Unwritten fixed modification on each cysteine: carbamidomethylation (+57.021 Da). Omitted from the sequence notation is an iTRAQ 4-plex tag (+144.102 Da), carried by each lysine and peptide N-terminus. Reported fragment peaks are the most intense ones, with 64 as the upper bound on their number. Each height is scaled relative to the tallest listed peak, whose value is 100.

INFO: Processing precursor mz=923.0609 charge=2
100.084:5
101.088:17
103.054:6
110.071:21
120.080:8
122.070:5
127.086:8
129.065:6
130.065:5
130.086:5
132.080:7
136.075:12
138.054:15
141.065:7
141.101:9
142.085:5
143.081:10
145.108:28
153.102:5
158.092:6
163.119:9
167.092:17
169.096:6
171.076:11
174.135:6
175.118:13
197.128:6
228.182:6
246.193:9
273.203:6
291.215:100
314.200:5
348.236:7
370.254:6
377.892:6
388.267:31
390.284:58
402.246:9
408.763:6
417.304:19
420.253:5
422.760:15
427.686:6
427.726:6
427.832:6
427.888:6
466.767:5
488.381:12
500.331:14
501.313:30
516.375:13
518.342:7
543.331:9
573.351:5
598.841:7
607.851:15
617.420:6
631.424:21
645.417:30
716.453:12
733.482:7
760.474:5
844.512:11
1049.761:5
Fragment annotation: y1 +K 291.215 | y2 +V 390.284 | y3 +Q 518.342 | y4 +L 631.424 | y5 +E 760.474 | y7^2 +LQ 501.313 | b1 +K 417.304 | b2 +V 516.375 | b3 +E 645.417 | b4 +A 716.453 | b5 +Q 844.512 | b7^2 +LQ 543.331 | b8^2 +E 607.851 | y1-H2O 273.203 | y3-H2O 500.331 | b8-H2O^2 598.841 | a2 488.381 | a3 617.420 | intact tag 145.108
Top candidate: KVEAQLQELQVK (confidence 99%)
Modified residues: only the fixed ones
Precursor error: -1.3 ppm
Share of listed intensity explained: 51%
Bond coverage: 10 of 11
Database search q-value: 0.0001
Precursor neutral mass: 1844.107 Da

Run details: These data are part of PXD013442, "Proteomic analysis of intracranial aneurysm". The sample analysed here came from Homo sapiens. Conditions of this sample: material: brain vessel tissue; groups in itraq mix: control and three intracranial aneurysm subgroups (pooled). enzyme=trypsin. Fragmentation by HCD; spectra measured on LTQ Orbitrap.